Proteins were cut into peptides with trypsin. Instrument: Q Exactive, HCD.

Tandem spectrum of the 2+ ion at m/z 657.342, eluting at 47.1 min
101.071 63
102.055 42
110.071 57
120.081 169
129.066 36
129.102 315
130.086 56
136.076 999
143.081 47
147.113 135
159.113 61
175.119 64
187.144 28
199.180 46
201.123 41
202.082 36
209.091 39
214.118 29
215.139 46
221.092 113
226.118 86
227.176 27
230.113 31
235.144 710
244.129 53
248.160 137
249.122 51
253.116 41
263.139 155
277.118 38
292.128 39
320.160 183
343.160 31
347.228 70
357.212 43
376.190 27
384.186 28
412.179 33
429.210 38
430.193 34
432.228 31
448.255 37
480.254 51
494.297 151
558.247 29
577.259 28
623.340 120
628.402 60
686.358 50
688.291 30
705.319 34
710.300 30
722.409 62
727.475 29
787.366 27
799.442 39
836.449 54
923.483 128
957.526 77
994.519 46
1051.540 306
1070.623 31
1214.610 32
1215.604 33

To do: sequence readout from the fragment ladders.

The precursor ion at m/z 657.342 carries charge 2+, so its neutral mass is 1312.669 Da.

y ladder, read from the C-terminal end, beginning with water plus a proton (19.018):
y1 147.113: +128.095 = K
y2 248.160: +101.047 = T
y3 347.228: +99.068 = V
y4 494.297: +147.069 = F
y5 623.340: +129.043 = E
y6 722.409: +99.069 = V
y7 836.449: +114.040 = N
y8 923.483: +87.034 = S
y9 994.519: +71.036 = A
y10 1051.540: +57.021 = G
y11 1214.610: +163.070 = Y
Final y -> MH+: 99.07 = V

The b series goes from the N-terminus, and its starting value is a proton (1.007):
b2 263.139: +262.132 = tentatively V + Y, order unknown
b3 320.160: +57.021 = G

The spectrum is assigned to VYGASNVEFVTK, calculated mass 1312.666 Da.

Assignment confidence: 99%
Assigned peaks: 136.08 Y immonium; 235.14 a2; 129.10 y1-H2O; 1051.54 y10; 320.16 b3; 120.08 F immonium; 263.14 b2; 494.30 y4; 248.16 y2; 147.11 y1; 923.48 y8; 623.34 y5; 221.09 int(YG); 347.23 y3; 101.07 int(GA-CO); 722.41 y6; 130.09 y1-NH3; 836.45 y7; 249.12 int(EF-CO); 994.52 y9; 102.06 E immonium; 201.12 int(VT); 292.13 int(YGA); 277.12 int(EF); 202.08 int(SN); 129.07 int(GA); 430.19 int(SNVE); 1215.60 y11 13C; 1214.61 y11; 343.16 int(NVE); 214.12 int(NV); 376.19 int(VEF)